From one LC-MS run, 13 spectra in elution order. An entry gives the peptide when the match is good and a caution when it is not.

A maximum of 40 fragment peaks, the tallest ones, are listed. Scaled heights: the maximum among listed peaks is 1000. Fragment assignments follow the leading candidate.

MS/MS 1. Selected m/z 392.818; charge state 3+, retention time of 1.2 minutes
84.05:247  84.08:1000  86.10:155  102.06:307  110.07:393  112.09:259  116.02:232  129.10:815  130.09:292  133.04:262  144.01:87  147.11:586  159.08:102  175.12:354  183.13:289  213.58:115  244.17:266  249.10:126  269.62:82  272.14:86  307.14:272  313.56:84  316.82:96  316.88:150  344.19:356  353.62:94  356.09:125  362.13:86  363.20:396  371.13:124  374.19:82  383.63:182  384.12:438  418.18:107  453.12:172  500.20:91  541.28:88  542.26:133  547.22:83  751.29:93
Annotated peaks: 147.11 [y1] | 307.14 [y2] | 751.29 [y6] | 213.58 [b3++] | 371.13 [b6++] | 129.10 [y1-H2O] | 130.09 [y1-NH3] | 418.18 [y3-H2O] | 547.22 [y4-H2O] | 500.20 [y8-NH3++] | 362.13 [b6-H2O++] | 133.04 [a1] | 84.05 [immonium E-H2O] | 84.08 [immonium K-NH3] | 102.06 [immonium E] | 110.07 [immonium H]
Hits:
1. C(cam)QHGEEEC(cam)K	99%
Organism: Homo sapiens | Neutral mass: 1175.432 Da

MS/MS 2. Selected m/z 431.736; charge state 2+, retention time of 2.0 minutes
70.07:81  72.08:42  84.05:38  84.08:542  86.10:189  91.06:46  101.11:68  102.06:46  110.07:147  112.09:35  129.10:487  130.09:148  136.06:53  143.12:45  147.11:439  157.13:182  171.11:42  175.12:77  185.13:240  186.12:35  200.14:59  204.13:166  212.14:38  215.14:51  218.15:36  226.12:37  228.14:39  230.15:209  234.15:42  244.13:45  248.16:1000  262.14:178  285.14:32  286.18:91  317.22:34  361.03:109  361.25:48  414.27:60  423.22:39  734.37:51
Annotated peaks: 147.11 [y1] | 234.15 [y2] | 734.37 [y7] | 230.15 [b2] | 129.10 [y1-H2O] | 130.09 [y1-NH3] | 212.14 [b2-H2O] | 101.11 [a1] | 423.22 [precursor-NH3++] | 72.08 [immonium V] | 84.08 [immonium K-NH3]
Hits:
1. KTDVNASK	85%
2. KSEKQDK	15%
Organism: Homo sapiens | Neutral mass: 861.457 Da

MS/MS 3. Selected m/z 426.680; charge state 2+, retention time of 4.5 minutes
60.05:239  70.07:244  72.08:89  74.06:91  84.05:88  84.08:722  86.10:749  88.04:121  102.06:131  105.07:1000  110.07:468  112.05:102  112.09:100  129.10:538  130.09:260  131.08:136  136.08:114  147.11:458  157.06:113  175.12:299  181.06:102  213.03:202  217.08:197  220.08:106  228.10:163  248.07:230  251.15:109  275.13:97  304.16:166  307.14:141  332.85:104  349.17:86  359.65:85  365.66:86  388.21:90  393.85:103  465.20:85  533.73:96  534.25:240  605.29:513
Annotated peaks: 175.12 [y1] | 304.16 [y2] | 534.25 [y4] | 605.29 [y5] | 248.07 [b2] | 60.05 [a1] | 220.08 [a2] | 74.06 [immonium T] | 84.05 [immonium E-H2O] | 102.06 [immonium E] | 112.09 [immonium R-NH3]
Hits:
1. SC(cam)ATEER	90%
Organism: Homo sapiens | Neutral mass: 851.345 Da

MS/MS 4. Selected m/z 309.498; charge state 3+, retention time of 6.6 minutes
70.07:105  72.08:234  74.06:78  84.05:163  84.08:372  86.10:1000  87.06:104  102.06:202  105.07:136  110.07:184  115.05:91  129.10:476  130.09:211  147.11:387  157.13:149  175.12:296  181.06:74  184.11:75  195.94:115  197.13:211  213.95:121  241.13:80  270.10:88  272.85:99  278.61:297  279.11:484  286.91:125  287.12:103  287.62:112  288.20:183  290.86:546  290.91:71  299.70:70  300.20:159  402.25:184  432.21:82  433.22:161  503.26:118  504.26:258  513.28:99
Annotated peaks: 175.12 [y1] | 288.20 [y2] | 241.13 [b2-NH3] | 74.06 [a1] | 84.05 [immonium E-H2O] | 86.10 [immonium L/I] | 102.06 [immonium E] | 110.07 [immonium H]
Hits:
1. TRHDEIR	90%
Organism: Homo sapiens | Neutral mass: 925.472 Da

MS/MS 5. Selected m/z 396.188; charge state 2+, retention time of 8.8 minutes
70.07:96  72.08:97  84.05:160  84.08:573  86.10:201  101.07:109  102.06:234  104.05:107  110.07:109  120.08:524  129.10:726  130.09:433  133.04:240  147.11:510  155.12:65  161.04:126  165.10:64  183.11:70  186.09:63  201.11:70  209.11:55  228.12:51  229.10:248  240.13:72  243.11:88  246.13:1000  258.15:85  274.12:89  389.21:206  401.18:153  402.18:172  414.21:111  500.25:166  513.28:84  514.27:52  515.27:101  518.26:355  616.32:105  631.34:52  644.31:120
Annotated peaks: 147.11 [y1] | 389.21 [y4] | 518.26 [y5] | 631.34 [y6] | 274.12 [b2] | 129.10 [y1-H2O] | 130.09 [y1-NH3] | 258.15 [y2-NH3] | 500.25 [y5-H2O] | 133.04 [a1] | 246.13 [a2] | 186.09 [int. GQ] | 243.11 [int. GGQ] | 84.05 [immonium E-H2O] | 84.08 [immonium K-NH3] | 86.10 [immonium L/I] | 101.07 [immonium Q] | 102.06 [immonium E]
Hits:
1. C(cam)IEGGQK	99%
Organism: Homo sapiens | Neutral mass: 790.361 Da

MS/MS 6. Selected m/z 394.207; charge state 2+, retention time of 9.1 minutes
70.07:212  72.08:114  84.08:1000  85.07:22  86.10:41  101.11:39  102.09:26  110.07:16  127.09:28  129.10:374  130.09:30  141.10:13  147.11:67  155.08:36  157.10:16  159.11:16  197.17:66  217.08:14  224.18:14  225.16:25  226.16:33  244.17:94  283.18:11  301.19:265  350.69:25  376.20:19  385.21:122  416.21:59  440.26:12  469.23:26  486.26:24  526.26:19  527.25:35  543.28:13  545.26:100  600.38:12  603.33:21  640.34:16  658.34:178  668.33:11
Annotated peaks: 226.16 [b2] | 469.23 [b4] | 526.26 [b5] | 101.11 [a1] | 70.07 [immonium P] | 84.08 [immonium K-NH3]
Hits:
1. KPENGSR	50%
2. FLDAGHK	15%
Neutral mass: 786.399 Da
Probably co-isolated: KLEDGPK (2+), giving 147.11 [y1] | 244.17 [y2] | 301.19 [y3] | 416.21 [y4] | 486.26 [b4] | 545.26 [y5] | 658.34 [y6]

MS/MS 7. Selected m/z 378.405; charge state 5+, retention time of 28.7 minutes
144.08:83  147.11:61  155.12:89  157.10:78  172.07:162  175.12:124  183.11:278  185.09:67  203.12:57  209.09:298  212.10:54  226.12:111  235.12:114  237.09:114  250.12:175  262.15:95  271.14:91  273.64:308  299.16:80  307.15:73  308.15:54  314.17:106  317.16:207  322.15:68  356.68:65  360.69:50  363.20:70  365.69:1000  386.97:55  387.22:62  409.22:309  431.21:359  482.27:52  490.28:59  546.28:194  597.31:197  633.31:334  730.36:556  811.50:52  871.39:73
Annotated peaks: 175.12 [y1] | 262.15 [y2] | 363.20 [y3] | 597.31 [y5] | 299.16 [y5++]
Hits:
1. EVDPLRIPPHHPHTSR	90%
Organism: Homo sapiens | Neutral mass: 1886.989 Da
Probably co-isolated: NGVMPSHFSR (3+), giving 172.07 [b2] | 271.14 [b3] | 409.22 [y3] | 546.28 [y4] | 633.31 [y5] | 730.36 [y6]

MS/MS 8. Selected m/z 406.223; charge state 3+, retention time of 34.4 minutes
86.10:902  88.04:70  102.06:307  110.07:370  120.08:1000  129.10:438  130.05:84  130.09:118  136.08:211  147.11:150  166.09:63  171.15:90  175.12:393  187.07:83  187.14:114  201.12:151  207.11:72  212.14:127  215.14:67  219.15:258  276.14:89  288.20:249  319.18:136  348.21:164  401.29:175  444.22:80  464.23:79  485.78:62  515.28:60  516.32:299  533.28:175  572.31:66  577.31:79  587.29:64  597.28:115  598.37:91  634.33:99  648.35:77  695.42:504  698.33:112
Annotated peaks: 175.12 [y1] | 288.20 [y2] | 401.29 [y3] | 516.32 [y4] | 515.28 [b5] | 572.31 [b6] | 86.10 [immonium L/I] | 88.04 [immonium D] | 102.06 [immonium E]
Hits:
1. KLGSEGEDLIR	99%
Organism: Homo sapiens | Neutral mass: 1215.647 Da

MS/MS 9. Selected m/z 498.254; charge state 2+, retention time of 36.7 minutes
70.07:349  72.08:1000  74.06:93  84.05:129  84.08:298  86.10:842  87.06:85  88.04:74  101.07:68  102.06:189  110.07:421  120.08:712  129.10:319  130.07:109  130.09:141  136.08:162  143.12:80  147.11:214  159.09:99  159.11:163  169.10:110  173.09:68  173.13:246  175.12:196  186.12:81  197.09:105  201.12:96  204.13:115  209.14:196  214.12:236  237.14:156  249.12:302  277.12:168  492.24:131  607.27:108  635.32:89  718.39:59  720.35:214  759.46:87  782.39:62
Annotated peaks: 147.11 [y1] | 204.13 [y2] | 635.32 [y6] | 782.39 [y7] | 214.12 [b2] | 129.10 [y1-H2O] | 130.09 [y1-NH3] | 718.39 [y7-CH4SO] | 197.09 [b2-NH3] | 186.12 [a2] | 72.08 [immonium V] | 84.08 [immonium K-NH3] | 87.06 [immonium N] | 120.08 [immonium F]
Hits:
1. VNFAM(ox)NVGK	99%
Organism: Homo sapiens | Neutral mass: 994.493 Da

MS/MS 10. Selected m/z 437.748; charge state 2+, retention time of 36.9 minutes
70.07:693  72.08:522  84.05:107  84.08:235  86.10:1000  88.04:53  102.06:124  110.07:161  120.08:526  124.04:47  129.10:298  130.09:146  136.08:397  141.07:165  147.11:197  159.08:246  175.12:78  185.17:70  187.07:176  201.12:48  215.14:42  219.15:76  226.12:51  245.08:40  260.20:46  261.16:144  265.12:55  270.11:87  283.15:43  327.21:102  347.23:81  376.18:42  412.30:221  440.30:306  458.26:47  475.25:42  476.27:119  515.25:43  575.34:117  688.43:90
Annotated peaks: 147.11 [y1] | 260.20 [y2] | 347.23 [y3] | 476.27 [y4] | 575.34 [y5] | 688.43 [y6] | 187.07 [b2] | 129.10 [y1-H2O] | 130.09 [y1-NH3] | 458.26 [y4-H2O] | 159.08 [a2] | 72.08 [immonium V] | 84.05 [immonium E-H2O] | 84.08 [immonium K-NH3] | 86.10 [immonium L/I] | 102.06 [immonium E]
Hits:
1. GELVESLK	99%
Neutral mass: 873.481 Da
Probably co-isolated: RLGLPGDEVDNK (3+), giving 261.16 [y2] | 327.21 [b3] | 376.18 [y3] | 440.30 [b4] | 475.25 [y4]

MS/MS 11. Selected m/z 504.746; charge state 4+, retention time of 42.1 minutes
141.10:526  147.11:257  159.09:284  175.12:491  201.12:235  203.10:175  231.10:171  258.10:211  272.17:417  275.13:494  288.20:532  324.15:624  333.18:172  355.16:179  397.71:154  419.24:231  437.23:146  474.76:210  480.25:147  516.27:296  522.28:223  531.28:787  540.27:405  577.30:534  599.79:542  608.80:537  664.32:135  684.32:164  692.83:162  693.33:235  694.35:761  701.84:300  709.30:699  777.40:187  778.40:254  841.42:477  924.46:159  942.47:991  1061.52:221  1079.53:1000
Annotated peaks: 147.11 [y1] | 333.18 [y3] | 480.25 [y4] | 577.30 [y5] | 522.28 [b4] | 474.76 [b8++] | 516.27 [b9-H2O++]
Hits:
1. DRLHLQGQTM(ox)QDPFGEK	90%
Organism: Homo sapiens | Neutral mass: 2014.955 Da

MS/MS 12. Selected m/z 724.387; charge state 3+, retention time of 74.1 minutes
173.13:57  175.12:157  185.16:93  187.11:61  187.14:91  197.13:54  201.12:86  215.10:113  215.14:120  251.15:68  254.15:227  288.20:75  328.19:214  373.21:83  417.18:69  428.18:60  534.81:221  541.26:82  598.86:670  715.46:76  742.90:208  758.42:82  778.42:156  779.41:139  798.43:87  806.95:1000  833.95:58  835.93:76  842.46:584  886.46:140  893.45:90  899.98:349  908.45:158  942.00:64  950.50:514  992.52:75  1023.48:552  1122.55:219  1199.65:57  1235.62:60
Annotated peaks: 598.86 [y10++] | 758.42 [y13++] | 806.95 [y14++] | 842.46 [y15++] | 899.98 [y16++] | 950.50 [y17++] | 373.21 [b4] | 798.43 [y14-NH3++] | 833.95 [y15-NH3++] | 254.15 [b3-H2O] | 541.26 [b6-H2O] | 187.14 [int. TI-CO] | 197.13 [int. TI-H2O] | 215.14 [int. TI] | 417.18 [int. PGFD]
Hits:
1. GTITDAPGFDPLRDAEVLRK	90%
Organism: Homo sapiens | Neutral mass: 2170.139 Da
Probably co-isolated: VDLVDENFTELR (2+), giving 175.12 [y1] | 215.10 [b2] | 288.20 [y2] | 328.19 [b3] | 779.41 [y6] | 908.45 [y7] | 1023.48 [y8] | 1122.55 [y9]

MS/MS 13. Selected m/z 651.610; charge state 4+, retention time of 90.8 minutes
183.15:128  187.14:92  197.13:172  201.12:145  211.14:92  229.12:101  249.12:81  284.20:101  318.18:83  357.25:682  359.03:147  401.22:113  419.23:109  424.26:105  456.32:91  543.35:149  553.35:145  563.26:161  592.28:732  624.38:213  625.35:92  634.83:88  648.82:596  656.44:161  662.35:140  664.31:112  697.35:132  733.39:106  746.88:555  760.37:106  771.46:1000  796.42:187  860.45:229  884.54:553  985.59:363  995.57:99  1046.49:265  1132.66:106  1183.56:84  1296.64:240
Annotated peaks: 357.25 [y3] | 456.32 [y4] | 543.35 [y5] | 656.44 [y6] | 771.46 [y7] | 884.54 [y8] | 563.26 [b4] | 664.31 [b5] | 1046.49 [b9] | 1183.56 [b10] | 592.28 [b10++] | 1296.64 [b11] | 648.82 [b11++] | 697.35 [b12++] | 746.88 [b13++] | 796.42 [b14++] | 860.45 [b15++] | 995.57 [y9-NH3] | 183.15 [int. IP-CO] | 197.13 [int. PV] | 201.12 [int. LS] | 211.14 [int. IP] | 229.12 [int. VE] | 424.26 [int. PVVQ]
Hits:
1. RYQDTPGVEHIPVVQIDLSVPLK	99%
Organism: Homo sapiens | Neutral mass: 2602.411 Da

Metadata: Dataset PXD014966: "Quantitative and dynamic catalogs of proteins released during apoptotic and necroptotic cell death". The sample was prepared from Homo sapiens. Recorded for this sample: treatment: vehicle (DMSO); time: 7 h; method: label-free. The enzyme used for digestion was trypsin. Fragmented using HCD.